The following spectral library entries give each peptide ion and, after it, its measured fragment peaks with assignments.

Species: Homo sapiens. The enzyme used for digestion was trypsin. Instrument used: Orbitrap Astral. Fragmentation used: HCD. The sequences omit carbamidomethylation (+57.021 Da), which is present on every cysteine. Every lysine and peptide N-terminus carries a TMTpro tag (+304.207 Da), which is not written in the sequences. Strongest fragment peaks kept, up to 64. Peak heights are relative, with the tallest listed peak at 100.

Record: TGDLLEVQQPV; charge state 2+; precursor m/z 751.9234
[110.071,17]
[118.086,14] y1
[120.081,19]
[136.075,41]
[153.147,22]
[169.096,38]
[183.113,21]
[203.102,22]
[211.143,15]
[215.138,73] y2
[229.118,38]
[231.097,19]
[239.113,18]
[257.124,21]
[259.109,17]
[282.179,32]
[346.198,15]
[365.219,29]
[424.207,33]
[425.724,27]
[467.271,30]
[487.308,28]
[521.760,41]
[526.338,38]
[554.855,18]
[565.343,16]
[567.316,29]
[578.311,79] b3
[584.304,17]
[589.266,18]
[602.896,24]
[603.395,53]
[647.431,15]
[651.404,33]
[658.383,50]
[661.806,17]
[662.393,21]
[668.360,25]
[691.398,14] b4
[711.363,60]
[723.859,48]
[735.382,17]
[747.366,15]
[777.021,16]
[794.185,39]
[804.477,28] b5
[846.424,37]
[852.044,25]
[874.427,70]
[898.467,18]
[912.449,25]
[914.433,42]
[933.519,100] b6
[999.581,35]
[1032.598,26] b7
[1042.526,81]
[1046.559,47]
[1091.075,34]
[1093.253,24]
[1102.707,23]
[1148.569,23]
[1260.733,16]
[1522.755,23]
[1616.052,15]
Chance of being right: 0.99

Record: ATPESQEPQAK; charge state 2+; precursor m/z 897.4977
[110.071,14]
[155.080,12]
[212.102,10]
[213.085,7]
[230.169,17]
[233.181,16]
[248.192,9]
[264.059,7]
[288.108,8]
[311.134,6]
[322.113,7]
[345.152,12]
[376.250,19] b1
[411.197,6]
[432.208,7]
[433.270,24]
[435.238,12]
[445.215,11]
[451.318,34] y1
[454.188,6]
[476.294,7]
[477.296,30] b2
[480.289,8]
[495.196,7]
[522.355,11] y2
[573.316,8]
[603.340,8]
[613.274,6]
[621.242,11]
[621.332,18]
[629.336,9]
[652.282,7]
[670.358,11]
[698.375,14]
[747.265,6]
[747.470,100] y4
[775.420,9]
[790.439,8] b5
[854.385,6]
[875.252,6]
[876.514,14] y5
[879.972,12]
[888.439,10]
[941.437,6]
[959.479,7]
[965.430,6]
[1019.527,12] a7
[1029.509,6] b7-H2O
[1047.527,6] b7
[1056.479,11]
[1073.595,7] y7-H2O
[1087.569,9]
[1120.438,11]
[1135.096,12]
[1281.710,8]
[1297.581,7]
[1317.714,17] y9
[1483.742,7]
[1503.662,7]
[1561.858,8]
[1614.766,9]
[1614.841,7]
[1636.876,7]
[1799.325,9]
Chance of being right: 0.99

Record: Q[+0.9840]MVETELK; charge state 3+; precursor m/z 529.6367
[120.081,7]
[136.076,7]
[149.091,6]
[184.096,6]
[194.650,9]
[195.077,6]
[198.112,6]
[203.102,7]
[213.086,11]
[229.119,11]
[230.169,9]
[261.144,15]
[282.710,8] y2^2
[288.202,5]
[305.216,7] cleaved tag
[309.166,7]
[313.113,8]
[340.150,11]
[347.231,8] y3^2
[365.187,6]
[392.243,11]
[397.748,7] y4^2
[432.747,7]
[451.320,83] y1
[451.760,6]
[472.277,6]
[502.296,10]
[507.279,8]
[512.250,6]
[537.298,5] a2
[555.307,30]
[564.406,49] y2
[565.298,55] b2
[590.545,10]
[595.013,8]
[618.047,26]
[620.376,6]
[640.403,5]
[664.365,24] b3
[668.391,17]
[674.384,10]
[675.435,9] y3-H2O
[682.304,9]
[693.446,7] y3
[707.718,11]
[720.419,11]
[736.930,7]
[758.926,100]
[765.415,11] a4
[784.384,5]
[785.359,8]
[793.410,31] b4
[797.440,5]
[826.848,36]
[849.374,6]
[849.957,8]
[850.451,21]
[876.453,16] b5-H2O
[947.066,10]
[1006.577,5]
[1094.526,7]
[1311.708,7]
[1491.630,7]
[1531.864,9]
Chance of being right: 0.98

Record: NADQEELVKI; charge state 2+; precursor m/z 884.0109
[110.071,47]
[115.098,26]
[159.174,14]
[168.064,25]
[187.081,21]
[230.169,47]
[233.190,29]
[259.666,17]
[268.163,16]
[281.087,15]
[305.216,15] cleaved tag
[395.205,14]
[406.270,17]
[418.296,20]
[419.256,27] b1
[436.296,14]
[447.239,19]
[449.316,15]
[451.319,59]
[481.260,34]
[484.167,21]
[490.298,28] b2
[516.320,23]
[564.401,98] y2
[605.330,15] b3
[609.271,25]
[646.389,21]
[654.303,15]
[663.473,54] y3
[672.246,15]
[676.431,17]
[694.321,21]
[705.391,17] a4
[733.374,31] b4
[755.320,15]
[787.480,24]
[819.317,26]
[827.467,15]
[832.396,21]
[834.426,40] a5
[841.465,26]
[842.958,64]
[862.423,21] b5
[875.005,33] parent-H2O^2
[897.527,16]
[902.399,43]
[991.468,100] b6
[993.524,32]
[1002.557,15]
[1019.683,29]
[1041.479,20]
[1078.483,20]
[1104.554,17] b7
[1146.633,22]
[1162.706,41] y7
[1175.617,45] a8
[1203.609,53] b8
[1308.694,16]
[1328.501,15]
[1463.783,17]
[1480.783,23]
[1609.895,16]
[1612.779,14]
[1762.399,26]
Chance of being right: 0.99

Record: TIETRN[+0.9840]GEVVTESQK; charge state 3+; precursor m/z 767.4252
[110.070,19]
[136.075,25]
[147.113,23]
[230.170,41]
[231.099,26]
[281.181,24]
[285.685,21]
[293.167,20]
[296.164,20]
[328.713,21]
[350.211,24]
[388.287,27]
[389.228,37]
[399.149,22]
[442.251,20]
[451.319,54] y1
[492.777,35]
[505.287,31]
[510.281,23]
[515.238,19]
[558.798,31]
[563.810,32]
[584.826,21]
[603.815,100] b8^2
[644.834,35] b9-NH3^2
[648.384,65] b3
[649.864,43]
[654.349,31]
[666.408,69] y3
[702.880,22] b10^2
[714.423,19]
[715.357,21]
[723.826,22]
[724.411,25]
[727.402,26]
[735.393,38]
[759.878,29]
[761.743,53] parent-NH3^3
[762.429,32]
[776.413,25] y11^2
[794.933,24]
[795.450,63] y4
[858.453,34]
[891.456,33] y13^2
[1034.549,25]
[1046.046,21]
[1048.556,75]
[1060.925,32]
[1061.063,31]
[1063.019,36]
[1063.569,33]
[1069.587,28]
[1070.559,38]
[1073.081,91]
[1083.569,20]
[1120.984,23]
[1140.608,21]
[1149.666,20]
[1206.620,19] b8
[1308.644,30]
[1312.680,36]
[1479.729,38]
[1504.835,26]
[1979.980,21]
Chance of being right: 0.90